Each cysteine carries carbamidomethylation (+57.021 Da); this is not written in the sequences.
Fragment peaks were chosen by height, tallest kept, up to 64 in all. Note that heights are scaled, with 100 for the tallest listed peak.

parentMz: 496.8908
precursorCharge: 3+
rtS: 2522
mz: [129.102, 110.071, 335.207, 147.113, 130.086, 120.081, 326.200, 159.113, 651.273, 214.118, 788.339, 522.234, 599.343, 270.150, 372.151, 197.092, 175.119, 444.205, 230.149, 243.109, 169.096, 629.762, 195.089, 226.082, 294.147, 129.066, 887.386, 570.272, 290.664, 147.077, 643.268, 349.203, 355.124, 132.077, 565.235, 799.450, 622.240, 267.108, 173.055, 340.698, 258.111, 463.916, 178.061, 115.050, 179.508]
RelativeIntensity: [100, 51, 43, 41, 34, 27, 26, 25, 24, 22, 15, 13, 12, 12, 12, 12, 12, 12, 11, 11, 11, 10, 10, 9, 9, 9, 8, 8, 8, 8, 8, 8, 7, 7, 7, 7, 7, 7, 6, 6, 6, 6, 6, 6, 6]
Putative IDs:
1. VNQEMVHECNTK: almost certain, 99%
Mods: only the fixed ones | Chemical formula: C59H97N19O22S2 | Error: +0.6 ppm | Bond coverage: 6 of 11 | Measured neutral mass: 1487.651 Da | Order not fixed by the main ion series: V1-N2, Q3-M5, C9-T11
Annotation: 110.071 Imm-H; 129.102 y1-18; 130.086 y1-17; 147.113 y1; 197.092 b2-17; 214.118 b2; 230.149 y2-18; 372.151 int NQE; 444.205 y7(2+); 522.234 y4; 565.235 y9-18(2+); 629.762 y10-17(2+); 651.273 y5; 788.339 y6; 887.386 y7

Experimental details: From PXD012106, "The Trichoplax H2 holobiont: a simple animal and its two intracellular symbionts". Sample: Trichoplax sp. H2. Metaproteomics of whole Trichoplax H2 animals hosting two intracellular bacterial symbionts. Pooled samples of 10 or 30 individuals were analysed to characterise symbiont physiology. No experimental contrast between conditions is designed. Conditions of this sample: material: whole animals. Protease for the digest: trypsin. Measured on Q Exactive (HCD).